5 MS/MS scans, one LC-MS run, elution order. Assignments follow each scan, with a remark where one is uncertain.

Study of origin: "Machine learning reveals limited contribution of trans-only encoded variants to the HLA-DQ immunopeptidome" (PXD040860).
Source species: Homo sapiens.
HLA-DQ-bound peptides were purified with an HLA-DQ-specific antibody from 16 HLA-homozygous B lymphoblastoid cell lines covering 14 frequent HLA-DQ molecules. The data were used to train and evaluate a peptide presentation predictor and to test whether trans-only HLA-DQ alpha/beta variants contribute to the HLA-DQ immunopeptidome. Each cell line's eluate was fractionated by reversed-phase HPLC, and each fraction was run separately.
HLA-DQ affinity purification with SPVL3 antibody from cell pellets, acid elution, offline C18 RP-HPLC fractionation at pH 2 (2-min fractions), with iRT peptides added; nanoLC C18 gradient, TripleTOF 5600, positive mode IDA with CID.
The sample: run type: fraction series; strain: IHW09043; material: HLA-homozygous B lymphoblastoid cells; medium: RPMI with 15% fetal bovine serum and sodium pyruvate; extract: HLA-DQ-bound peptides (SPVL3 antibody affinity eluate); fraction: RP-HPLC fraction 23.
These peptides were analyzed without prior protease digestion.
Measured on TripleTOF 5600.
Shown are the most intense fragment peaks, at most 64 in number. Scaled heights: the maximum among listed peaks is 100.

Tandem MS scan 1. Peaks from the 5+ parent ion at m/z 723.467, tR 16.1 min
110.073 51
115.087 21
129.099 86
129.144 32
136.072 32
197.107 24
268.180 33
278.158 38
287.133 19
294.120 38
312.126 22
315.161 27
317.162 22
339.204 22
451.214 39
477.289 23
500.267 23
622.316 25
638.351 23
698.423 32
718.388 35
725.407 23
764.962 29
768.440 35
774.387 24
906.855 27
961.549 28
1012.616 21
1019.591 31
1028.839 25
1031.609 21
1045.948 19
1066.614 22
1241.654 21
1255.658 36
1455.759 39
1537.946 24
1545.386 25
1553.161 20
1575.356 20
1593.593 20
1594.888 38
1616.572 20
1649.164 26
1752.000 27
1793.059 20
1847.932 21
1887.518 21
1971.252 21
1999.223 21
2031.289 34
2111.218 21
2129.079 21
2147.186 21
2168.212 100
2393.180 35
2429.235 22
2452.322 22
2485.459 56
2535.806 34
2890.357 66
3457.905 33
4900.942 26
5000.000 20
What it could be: no peptide assigned

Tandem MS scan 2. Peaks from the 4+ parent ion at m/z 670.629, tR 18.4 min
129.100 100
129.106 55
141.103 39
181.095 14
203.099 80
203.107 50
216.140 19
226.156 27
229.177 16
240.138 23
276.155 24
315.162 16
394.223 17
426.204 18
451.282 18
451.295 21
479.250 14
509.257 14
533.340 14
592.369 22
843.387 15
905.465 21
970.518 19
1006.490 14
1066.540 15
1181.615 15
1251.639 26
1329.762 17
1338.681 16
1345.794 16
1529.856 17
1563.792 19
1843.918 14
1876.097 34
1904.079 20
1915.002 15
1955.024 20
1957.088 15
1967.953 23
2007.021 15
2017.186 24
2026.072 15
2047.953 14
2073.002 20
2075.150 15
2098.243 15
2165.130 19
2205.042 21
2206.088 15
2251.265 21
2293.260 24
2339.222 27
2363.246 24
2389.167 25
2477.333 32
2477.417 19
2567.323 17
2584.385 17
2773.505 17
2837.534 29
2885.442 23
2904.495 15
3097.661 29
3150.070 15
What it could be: unknown

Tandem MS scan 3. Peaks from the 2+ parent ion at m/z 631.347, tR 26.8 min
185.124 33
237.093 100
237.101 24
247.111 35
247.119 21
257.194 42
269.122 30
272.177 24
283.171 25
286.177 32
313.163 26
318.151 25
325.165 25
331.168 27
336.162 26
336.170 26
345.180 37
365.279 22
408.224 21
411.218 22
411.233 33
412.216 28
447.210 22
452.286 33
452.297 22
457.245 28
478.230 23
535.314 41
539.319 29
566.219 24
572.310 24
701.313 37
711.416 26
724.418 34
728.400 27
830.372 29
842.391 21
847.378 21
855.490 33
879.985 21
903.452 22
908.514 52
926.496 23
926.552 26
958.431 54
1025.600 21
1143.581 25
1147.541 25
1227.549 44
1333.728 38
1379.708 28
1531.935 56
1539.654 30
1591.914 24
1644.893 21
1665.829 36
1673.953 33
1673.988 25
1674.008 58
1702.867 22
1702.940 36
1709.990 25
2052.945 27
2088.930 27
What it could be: {"IATLASGAVAAVM(+15.99)A": 0.85, "anything else": 0.15}
Mods: oxidation on M13 | Molecular formula: C54H96N14O18S | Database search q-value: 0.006
What each peak is:
185.12,b2
237.09,y2
286.18,b3
318.15,y3-H2O
336.16,y3
452.29,b5-H2O
478.23,y5
539.32,b6-H2O
728.40,y9-CH4SO
855.49,b10
908.51,b11-H2O
926.55,b11
1025.60,b12

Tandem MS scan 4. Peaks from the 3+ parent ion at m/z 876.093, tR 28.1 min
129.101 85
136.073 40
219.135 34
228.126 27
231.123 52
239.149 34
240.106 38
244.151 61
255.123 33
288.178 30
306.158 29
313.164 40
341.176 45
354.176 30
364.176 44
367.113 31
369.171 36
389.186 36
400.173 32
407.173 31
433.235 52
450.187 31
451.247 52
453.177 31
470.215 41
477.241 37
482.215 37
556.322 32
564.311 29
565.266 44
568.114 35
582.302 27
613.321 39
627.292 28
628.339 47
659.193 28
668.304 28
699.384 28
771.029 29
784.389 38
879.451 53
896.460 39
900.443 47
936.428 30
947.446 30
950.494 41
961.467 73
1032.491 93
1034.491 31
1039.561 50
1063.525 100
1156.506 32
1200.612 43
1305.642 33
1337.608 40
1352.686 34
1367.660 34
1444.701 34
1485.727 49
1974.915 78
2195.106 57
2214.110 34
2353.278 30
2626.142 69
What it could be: {"KDYQRVGNCKGQKSSYNGIHQCL": 0.60, "anything else": 0.40}
What each peak is:
136.07,Y immonium
389.19,b3-H2O
613.32,y5
784.39,y7
947.45,y8
1034.49,y9

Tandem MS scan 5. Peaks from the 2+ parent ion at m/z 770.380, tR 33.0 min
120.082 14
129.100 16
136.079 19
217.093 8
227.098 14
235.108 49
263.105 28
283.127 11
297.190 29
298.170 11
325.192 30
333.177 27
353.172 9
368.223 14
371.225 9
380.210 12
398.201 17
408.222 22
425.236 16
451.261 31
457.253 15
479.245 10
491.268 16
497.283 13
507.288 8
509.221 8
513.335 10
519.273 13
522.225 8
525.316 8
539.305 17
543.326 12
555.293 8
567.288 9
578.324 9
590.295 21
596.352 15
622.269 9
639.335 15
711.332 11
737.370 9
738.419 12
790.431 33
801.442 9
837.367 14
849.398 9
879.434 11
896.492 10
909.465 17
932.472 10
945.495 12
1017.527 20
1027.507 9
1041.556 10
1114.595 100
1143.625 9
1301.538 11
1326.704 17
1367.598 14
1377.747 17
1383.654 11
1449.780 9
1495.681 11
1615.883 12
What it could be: {"DFYPGAVTVAWKAD": 0.98}
Mods: none | Molecular formula: C73H102N16O21 | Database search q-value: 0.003
What each peak is:
120.08,F immonium
136.08,Y immonium
235.11,a2
263.11,b2
325.19,PGAV internal
333.18,y3
371.23,AVTV internal
457.25,AWKA internal
519.27,y4
590.30,y5
639.34,y12^2+
790.43,y7
932.47,b9-H2O
1017.53,y10
1114.60,y11